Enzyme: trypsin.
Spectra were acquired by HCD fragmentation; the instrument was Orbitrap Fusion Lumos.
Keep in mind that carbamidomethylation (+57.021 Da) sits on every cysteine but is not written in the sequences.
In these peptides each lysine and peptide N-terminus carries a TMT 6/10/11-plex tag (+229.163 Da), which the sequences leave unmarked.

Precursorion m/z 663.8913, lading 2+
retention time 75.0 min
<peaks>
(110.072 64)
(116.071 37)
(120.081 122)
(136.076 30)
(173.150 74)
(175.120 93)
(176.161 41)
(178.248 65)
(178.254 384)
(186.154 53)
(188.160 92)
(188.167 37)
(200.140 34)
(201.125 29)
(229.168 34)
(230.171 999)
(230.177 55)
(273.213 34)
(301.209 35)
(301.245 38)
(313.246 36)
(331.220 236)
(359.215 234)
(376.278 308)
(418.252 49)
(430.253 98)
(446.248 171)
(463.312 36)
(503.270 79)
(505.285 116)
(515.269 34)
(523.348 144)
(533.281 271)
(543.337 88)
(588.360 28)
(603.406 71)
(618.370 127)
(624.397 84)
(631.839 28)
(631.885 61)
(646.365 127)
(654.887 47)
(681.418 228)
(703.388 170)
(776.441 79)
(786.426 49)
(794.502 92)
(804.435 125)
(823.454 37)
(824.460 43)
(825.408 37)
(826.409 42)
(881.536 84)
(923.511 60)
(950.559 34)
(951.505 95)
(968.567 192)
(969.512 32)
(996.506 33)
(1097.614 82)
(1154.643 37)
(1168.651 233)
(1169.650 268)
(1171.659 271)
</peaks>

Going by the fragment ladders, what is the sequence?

Precursor at m/z 663.8913 and 2+, hence neutral mass 1325.768 Da.

The y series is read from the C-terminus and starts from water plus a proton (19.018):
y1 376.278: +357.260 = K(+229.16)
y2 523.348: +147.070 = F
y3 624.397: +101.049 = T
y4 681.418: +57.021 = G
y5 794.502: +113.084 = L/I
y6 881.536: +87.034 = S
y7 968.567: +87.031 = S
How far from the last y ion to MH+? 358.21 = E with the terminal +229.16

From the N-terminus, the b series, with one proton (1.007) as its origin:
b1 359.215: +358.208 = E with the terminal +229.16
b2 446.248: +87.033 = S
b3 533.281: +87.033 = S
b4 646.365: +113.084 = L/I
b5 703.388: +57.023 = G
b6 804.435: +101.047 = T
b7 951.505: +147.070 = F
End of the b ladder to MH+ - H2O: 357.26 = K(+229.16)

The peptide assignment is ESSLGTFK, for which the calculated mass is 1325.760 Da. The masses do not tell L from I, so that choice is not read from the ladders.

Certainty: 99%
Fragment ions: 230.171 cleaved tag, 376.278 y1, 533.281 b3, 331.220 a1, 359.215 b1, 681.418 y4, 968.567 y7, 446.248 b2, 703.388 b5, 523.348 y2, 646.365 b4, 618.370 a4, 804.435 b6, 120.081 Imm-F, 505.285 a3, 951.505 b7, 794.502 y5, 624.397 y3, 881.536 y6, 776.441 a6, 923.511 a7, 786.426 b6-H2O, 418.252 a2, 654.887 parent-H2O++, 950.559 y7-H2O, 515.269 b3-H2O, 201.125 int(SL)